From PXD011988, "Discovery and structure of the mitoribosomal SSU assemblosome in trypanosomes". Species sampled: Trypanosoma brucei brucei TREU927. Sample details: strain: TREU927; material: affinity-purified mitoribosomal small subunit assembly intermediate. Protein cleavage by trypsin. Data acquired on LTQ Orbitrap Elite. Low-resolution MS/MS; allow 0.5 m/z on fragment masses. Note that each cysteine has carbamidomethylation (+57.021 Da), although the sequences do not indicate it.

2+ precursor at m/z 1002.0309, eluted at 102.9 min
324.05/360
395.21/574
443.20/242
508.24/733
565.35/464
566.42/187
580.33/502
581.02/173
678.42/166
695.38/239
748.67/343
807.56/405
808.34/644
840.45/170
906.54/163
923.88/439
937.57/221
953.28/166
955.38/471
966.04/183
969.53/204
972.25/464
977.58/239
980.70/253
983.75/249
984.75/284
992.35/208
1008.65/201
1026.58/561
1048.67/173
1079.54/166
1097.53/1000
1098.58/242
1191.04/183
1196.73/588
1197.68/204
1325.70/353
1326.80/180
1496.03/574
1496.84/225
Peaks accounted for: 443.20 y3+; 580.33 y4+; 695.38 y5+; 808.34 y6+; 955.38 y7+; 1026.58 y8+; 1097.53 y9+; 1196.73 y10+; 1325.70 y11+; 1496.03 y13+; 748.67 y13++; 324.05 b3+; 395.21 b4+; 508.24 b5+; 565.35 b6+; 678.42 b7+; 807.56 b8+; 906.54 b9+; 977.58 b10+; 1048.67 b11+; 1079.54 y9-H2O+; 937.57 y7-H2O+ or y17-H2O++; 566.42 b6+ isotope; 1098.58 y9+ isotope; 1197.68 y10+ isotope; 1326.80 y11+ isotope; 1496.84 y13+ isotope
Potential peptides: {"[Gln->pyro-Glu]-QLVAIGLEVAAFIDHHMR": "99%"}
Modifications: cyclisation to pyroglutamate on the N-terminus
Elemental formula: C91H143N25O24S
Calculated monoisotopic mass: 2002.0459 Da
Precursor error: +0.7 ppm
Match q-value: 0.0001
Order taken from the database: Q1-V3, H16-R18